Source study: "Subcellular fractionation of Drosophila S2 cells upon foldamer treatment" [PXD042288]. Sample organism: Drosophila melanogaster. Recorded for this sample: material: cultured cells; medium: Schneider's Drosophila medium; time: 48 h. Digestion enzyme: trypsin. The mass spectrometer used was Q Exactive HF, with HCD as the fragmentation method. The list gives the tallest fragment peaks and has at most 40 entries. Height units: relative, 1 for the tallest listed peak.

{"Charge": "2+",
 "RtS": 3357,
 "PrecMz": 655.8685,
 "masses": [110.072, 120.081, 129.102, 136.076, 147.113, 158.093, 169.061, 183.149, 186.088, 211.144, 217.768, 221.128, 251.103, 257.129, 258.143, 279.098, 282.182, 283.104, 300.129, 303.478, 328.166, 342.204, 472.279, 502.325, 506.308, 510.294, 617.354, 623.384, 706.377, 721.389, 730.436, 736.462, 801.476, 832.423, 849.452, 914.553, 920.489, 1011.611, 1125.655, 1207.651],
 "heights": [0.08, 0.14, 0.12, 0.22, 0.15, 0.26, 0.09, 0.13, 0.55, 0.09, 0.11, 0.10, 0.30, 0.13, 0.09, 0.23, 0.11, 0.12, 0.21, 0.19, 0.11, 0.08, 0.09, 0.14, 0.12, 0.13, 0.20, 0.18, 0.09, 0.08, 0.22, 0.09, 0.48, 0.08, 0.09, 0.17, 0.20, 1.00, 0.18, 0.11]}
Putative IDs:
  NANPLAIDLLEK - 0.99
Modifications: none
Chemical formula: C58H99N15O19
Matched intensity: 64%
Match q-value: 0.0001
Protein: Mitogen-activated protein kinase p38a (p38a, O62618)
Residues: 280-291
Taxon: Drosophila melanogaster
Stretches of unproven order: N1-A2, L9-E11
Ion assignments: y1-H2O 129.102; y1 147.113; a2 158.093; b2-NH3 169.061; int PL-CO 183.149; b2 186.088; int PL 211.144; y2-H2O 258.143; int PLA 282.182; b3-NH3 283.104; b3 300.129; int IDL 342.204; y4 502.325; y9^2 506.308; int PLAID 510.294; y5 617.354; y6 730.436; y7 801.476; y8 914.553; y9 1011.611; y10 1125.655